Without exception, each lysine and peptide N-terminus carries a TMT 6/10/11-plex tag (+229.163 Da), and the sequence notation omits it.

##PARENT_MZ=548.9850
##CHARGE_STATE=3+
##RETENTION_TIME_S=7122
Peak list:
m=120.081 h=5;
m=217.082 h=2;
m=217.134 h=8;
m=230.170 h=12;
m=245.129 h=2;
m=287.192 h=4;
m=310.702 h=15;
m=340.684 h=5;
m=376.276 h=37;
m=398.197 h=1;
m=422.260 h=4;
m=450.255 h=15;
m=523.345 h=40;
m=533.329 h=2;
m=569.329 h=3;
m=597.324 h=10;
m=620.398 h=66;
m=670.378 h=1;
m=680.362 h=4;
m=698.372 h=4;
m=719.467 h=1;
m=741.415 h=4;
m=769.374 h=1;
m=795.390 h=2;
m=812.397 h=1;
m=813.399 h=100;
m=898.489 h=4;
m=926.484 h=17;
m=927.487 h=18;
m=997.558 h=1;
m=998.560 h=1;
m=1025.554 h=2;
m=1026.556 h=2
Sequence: GYFTDLVPFK, probability 99%
Calculated mass: 1643.9329 Da
Error: +0.2 ppm
Matched intensity: 96%
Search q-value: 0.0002
Peak labels: imm F = 120.081, int(TD) = 217.082, int(PF-CO) = 217.134, tag ion = 230.170, int(PF) = 245.129, b1 = 287.192, y3^2 = 310.702, y1 = 376.276, a2 = 422.260, b2 = 450.255, y2 = 523.345, a3 = 569.329, b3 = 597.324, y3 = 620.398, a4 = 670.378, b4-H2O = 680.362, b4 = 698.372, y4 = 719.467, b5-H2O = 795.390, b5 = 813.399, a6 = 898.489, b6 = 926.484, b6+i = 927.487, a7 = 997.558, a7+i = 998.560, b7 = 1025.554

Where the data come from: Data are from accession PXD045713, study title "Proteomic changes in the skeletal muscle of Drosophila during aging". Source organism: Drosophila melanogaster. Conditions of this sample: run type: fraction series; strain: w1118; material: thorax (skeletal muscle), male; mixed conditions: age 1 week and 8 weeks; fraction: 10. The proteins underwent trypsin digestion. The peptide ions were fragmented by HCD; the mass spectrometer was Orbitrap Fusion.